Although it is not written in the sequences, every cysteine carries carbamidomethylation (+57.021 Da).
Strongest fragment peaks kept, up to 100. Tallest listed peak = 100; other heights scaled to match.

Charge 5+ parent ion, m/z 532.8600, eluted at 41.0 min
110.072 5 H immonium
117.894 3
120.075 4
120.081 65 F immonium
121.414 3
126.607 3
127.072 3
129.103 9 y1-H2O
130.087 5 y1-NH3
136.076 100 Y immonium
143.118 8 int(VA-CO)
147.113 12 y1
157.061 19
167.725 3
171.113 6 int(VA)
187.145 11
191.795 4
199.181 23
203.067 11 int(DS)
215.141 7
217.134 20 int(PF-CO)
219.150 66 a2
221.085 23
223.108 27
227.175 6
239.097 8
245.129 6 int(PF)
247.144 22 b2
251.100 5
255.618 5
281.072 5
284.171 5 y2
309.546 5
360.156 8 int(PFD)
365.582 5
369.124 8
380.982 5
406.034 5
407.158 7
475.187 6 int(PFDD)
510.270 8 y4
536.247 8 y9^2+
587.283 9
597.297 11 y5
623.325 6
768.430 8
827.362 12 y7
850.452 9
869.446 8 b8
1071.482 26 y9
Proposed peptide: FVLSGN(+0.98)LHGGSVVASYPFDDSPEHK (very likely)
PTMs: deamidation on N6; Molecular formula: C120H174N30O39; Calculated monoisotopic mass: 2659.2554 Da; Matched intensity: 65%; Bonds covered: 8 of 24; From protein: Carboxypeptidase D (CPD, O75976); Organism: Homo sapiens; Residues the ladder does not order: F1-V2, L3-H8, G9-Y16, P17-F18, P22-E23

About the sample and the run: The analysed material came from Homo sapiens. The peptides come from proteins digested with trypsin. Spectra were acquired by HCD fragmentation.